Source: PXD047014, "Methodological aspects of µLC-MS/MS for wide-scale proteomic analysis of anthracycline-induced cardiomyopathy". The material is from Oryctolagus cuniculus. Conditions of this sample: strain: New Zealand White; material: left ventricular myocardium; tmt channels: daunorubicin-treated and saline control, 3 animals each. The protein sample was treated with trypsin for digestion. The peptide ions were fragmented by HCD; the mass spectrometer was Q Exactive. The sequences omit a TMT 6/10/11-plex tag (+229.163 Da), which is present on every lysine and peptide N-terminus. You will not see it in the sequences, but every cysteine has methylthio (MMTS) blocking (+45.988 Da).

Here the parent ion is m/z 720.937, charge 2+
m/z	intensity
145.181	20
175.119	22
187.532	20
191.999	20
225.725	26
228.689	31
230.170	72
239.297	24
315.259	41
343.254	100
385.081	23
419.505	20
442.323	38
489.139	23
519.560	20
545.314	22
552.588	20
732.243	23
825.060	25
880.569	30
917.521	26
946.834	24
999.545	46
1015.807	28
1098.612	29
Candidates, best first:
1. LVPEVLLSGER (prob. 0.90)
PTMs: only the fixed ones
Theoretical neutral mass: 1439.8551 Da
From protein: Integrin alpha-7 (ITGA7, A0A5F9C6C3)
Assignments:
343.254	b1
230.170	tag ion
999.545	y9
315.259	a1
442.323	b2
880.569	b6
1098.612	y10
175.119	y1